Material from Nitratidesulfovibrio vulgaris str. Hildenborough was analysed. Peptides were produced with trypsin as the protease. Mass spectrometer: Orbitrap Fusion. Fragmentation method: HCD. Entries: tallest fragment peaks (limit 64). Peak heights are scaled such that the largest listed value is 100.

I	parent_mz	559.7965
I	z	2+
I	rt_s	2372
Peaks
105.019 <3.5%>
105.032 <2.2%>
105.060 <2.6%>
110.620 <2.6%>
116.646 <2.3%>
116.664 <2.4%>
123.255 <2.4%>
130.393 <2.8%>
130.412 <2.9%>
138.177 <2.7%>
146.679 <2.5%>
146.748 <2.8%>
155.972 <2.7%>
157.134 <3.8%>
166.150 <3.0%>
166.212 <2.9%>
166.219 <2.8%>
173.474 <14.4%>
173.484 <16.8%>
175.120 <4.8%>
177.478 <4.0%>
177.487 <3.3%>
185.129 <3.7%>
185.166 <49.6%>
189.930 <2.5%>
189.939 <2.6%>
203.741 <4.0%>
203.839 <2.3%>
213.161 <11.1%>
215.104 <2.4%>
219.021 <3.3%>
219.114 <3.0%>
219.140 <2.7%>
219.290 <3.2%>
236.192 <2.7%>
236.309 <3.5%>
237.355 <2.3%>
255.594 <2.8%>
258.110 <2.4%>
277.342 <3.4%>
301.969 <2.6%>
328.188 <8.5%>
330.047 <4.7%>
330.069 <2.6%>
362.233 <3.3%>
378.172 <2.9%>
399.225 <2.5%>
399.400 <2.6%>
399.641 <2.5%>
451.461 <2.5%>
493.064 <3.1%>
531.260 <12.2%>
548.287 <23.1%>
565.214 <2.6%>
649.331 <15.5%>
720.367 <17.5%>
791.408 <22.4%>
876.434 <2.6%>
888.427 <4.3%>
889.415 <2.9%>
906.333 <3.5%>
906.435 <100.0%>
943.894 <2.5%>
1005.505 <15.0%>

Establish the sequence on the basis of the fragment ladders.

The neutral mass calculated from the precursor m/z 559.7965 and charge 2+ is 1117.578 Da.

Reading from the C-terminal end, the y series starts at water plus a proton (19.018):
y1 175.120: +156.102 = R
y ion 548.287: +373.167 = an open gap
y ion 649.331: +101.044 = T
y ion 720.367: +71.036 = A
y ion 791.408: +71.041 = A
y ion 906.435: +115.027 = D
y ion 1005.505: +99.070 = V
The whole peptide (MH+) lies 113.08 above the last y ion, matching L/I

b ladder, read from the N-terminal end, beginning with a proton (1.007):
b2 213.161: +212.154 = tentatively L/I + V, order unknown
b3 328.188: +115.027 = D
b4 399.225: +71.037 = A

Partial sequence: LVDAAT(373.167 Da)R. L is written for L/I.

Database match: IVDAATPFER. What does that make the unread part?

373.167 = PFE (calculated 373.164)
Calculated mass 1117.577 Da; observed 1117.578 Da.

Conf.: near certain
Peak labels:
y1: 175.12
a2: 185.17
b2: 213.16
VD internal: 215.10
DAA internal: 258.11
b3: 328.19
b4: 399.23
y4-NH3: 531.26
y4: 548.29
y5: 649.33
y6: 720.37
y7: 791.41
y8-H2O: 888.43
y8-NH3: 889.42
y8: 906.44
y9: 1005.51